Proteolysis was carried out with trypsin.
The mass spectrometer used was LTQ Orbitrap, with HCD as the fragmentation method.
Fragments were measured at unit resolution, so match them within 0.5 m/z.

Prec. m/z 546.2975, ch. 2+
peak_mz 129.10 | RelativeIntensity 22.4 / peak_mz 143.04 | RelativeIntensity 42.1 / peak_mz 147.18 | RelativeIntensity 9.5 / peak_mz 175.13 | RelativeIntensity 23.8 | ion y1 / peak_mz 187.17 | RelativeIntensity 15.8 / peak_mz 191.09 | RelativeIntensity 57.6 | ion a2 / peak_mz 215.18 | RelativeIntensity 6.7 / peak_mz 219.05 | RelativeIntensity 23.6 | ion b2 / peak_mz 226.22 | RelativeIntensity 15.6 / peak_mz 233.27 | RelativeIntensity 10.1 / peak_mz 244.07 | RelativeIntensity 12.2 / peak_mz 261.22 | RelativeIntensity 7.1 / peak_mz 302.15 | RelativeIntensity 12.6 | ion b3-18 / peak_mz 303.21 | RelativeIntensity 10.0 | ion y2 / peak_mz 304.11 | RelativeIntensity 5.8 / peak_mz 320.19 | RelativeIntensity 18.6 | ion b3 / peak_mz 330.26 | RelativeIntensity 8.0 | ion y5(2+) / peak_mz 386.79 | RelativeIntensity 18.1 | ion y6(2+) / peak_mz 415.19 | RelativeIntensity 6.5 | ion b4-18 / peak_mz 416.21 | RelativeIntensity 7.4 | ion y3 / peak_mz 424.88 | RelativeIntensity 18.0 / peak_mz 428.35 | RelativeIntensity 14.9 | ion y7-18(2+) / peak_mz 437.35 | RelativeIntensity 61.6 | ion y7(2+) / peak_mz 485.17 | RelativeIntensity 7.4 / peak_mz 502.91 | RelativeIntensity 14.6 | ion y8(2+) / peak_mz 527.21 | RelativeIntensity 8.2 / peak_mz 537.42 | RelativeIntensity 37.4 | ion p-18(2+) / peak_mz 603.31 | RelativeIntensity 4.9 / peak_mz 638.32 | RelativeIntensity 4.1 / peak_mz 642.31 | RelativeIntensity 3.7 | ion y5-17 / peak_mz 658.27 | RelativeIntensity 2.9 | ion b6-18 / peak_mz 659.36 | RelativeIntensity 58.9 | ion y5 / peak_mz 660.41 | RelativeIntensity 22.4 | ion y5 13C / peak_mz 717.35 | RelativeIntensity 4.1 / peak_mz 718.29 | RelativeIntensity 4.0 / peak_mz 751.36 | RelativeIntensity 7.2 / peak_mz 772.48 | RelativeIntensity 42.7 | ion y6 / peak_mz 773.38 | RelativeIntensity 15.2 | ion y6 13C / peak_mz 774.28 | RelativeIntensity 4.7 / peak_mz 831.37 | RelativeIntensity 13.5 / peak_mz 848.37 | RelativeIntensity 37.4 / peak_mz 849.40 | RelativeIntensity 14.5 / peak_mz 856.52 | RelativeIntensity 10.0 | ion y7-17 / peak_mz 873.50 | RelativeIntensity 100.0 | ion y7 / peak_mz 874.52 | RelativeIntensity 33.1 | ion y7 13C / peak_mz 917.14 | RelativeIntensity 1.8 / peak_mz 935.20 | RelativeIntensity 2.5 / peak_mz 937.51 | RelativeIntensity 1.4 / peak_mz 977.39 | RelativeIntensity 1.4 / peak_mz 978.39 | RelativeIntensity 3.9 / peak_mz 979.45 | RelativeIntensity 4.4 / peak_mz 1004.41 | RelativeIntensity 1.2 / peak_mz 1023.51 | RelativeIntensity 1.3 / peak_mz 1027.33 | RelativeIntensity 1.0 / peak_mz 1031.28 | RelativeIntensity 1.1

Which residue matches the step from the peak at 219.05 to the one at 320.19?
Observed 101.14, residue mass 101.05, matched to threonine (T).

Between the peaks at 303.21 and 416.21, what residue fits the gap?
The peaks are 113.00 apart, matching leucine or isoleucine (L/I) with residue mass 113.08.

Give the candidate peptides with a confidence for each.
SMTLDQLKR
Conf.: 0.99

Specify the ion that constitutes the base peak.
What appears at m/z 873.50 is y7, namely the last 7 residues (TLDQLKR), charge 1+.